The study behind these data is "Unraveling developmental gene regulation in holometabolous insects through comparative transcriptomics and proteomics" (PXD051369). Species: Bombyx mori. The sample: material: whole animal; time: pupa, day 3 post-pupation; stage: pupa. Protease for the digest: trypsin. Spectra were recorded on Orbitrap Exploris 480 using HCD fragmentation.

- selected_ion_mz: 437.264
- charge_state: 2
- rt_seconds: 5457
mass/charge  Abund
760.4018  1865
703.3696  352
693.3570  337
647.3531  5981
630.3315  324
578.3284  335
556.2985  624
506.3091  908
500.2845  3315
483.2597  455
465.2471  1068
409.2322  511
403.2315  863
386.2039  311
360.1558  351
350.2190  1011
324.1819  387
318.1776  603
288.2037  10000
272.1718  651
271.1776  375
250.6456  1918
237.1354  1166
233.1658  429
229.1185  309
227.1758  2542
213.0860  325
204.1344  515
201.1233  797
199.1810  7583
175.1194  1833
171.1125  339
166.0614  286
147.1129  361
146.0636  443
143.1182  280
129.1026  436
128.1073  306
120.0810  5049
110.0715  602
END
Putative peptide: LIFPDIR (confidence 0.95)
Chemical formula: C42H68N10O10; Intensity explained: 76%; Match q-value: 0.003; Neutral mass: 872.513 Da; Order taken from the database: none
Interpreted peaks: 120.0810 imm. F, 175.1194 y1, 199.1810 a2, 201.1233 int. DI-CO, 213.0860 int. PD, 227.1758 b2, 229.1185 int. DI, 250.6456 y4 2+, 271.1776 y2-NH3, 288.2037 y2, 324.1819 y5 2+, 360.1558 int. FPD, 386.2039 y3-NH3, 403.2315 y3, 483.2597 y4-NH3, 500.2845 y4, 630.3315 y5-NH3, 647.3531 y5
Further peaks fit a co-eluting peptide: VHLVGIDIFNGK, charge 3, m/z 437.92; its peaks: 147.1129 y1, 204.1344 y2, 237.1354 b2, 318.1776 y3, 350.2190 b3, 465.2471 y4, 506.3091 b5, 578.3284 y5, 693.3570 y6